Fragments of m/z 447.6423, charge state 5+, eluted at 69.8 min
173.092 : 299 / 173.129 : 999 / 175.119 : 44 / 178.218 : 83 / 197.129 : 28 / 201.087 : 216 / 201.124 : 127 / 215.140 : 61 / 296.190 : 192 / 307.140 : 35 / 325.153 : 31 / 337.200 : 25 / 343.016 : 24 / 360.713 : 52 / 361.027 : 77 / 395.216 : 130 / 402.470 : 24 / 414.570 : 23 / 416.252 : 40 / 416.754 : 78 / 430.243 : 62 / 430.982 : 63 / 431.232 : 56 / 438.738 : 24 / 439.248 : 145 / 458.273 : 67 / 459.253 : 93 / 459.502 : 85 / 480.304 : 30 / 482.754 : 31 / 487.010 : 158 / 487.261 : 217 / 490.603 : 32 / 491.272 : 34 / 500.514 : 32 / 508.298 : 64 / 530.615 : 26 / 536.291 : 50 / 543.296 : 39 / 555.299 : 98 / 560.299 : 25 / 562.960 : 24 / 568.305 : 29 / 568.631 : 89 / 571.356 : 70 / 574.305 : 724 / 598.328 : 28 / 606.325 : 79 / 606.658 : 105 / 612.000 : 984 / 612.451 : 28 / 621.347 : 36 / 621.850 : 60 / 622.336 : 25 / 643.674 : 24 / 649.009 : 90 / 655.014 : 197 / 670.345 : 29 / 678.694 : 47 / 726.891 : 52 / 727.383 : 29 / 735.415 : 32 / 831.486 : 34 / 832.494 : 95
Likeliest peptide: SLAELGGHLDRHVEEFRLR
Match probability: 99%
PTMs: none | Formula: C97H156N32O29 | Theoretical neutral mass: 2233.1716 Da | Error: +1.6 ppm | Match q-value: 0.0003 | Precursor neutral mass: 2233.175 Da | Order not shown by the fragments: S1-L2, L9-D10, H12-E14, F16-L18
Explained peaks: 173.129 is a2; 612.000 is y15^3+; 574.305 is y14^3+; 173.092 is int AE-28; 201.087 is int AE; 655.014 is y16^3+; 296.190 is y4^2+; 201.124 is b2; 555.299 is y13^3+; 360.713 is y5^2+; 726.891 is y11-17^2+; 536.291 is y12^3+; 678.694 is y17^3+; 175.119 is y1; 543.296 is y8^2+; 621.347 is y9^2+; 490.603 is y11^3+; 670.345 is y10-17^2+; 414.570 is y9^3+

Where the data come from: The sample material stems from Macaca mulatta. Conditions of this sample: material: depleted plasma; health: cortical injury of primary motor cortex; time: 14 days after injury (before second infusion). Protease: trypsin. Instrument used: Orbitrap Fusion Lumos. Fragmentation used: HCD.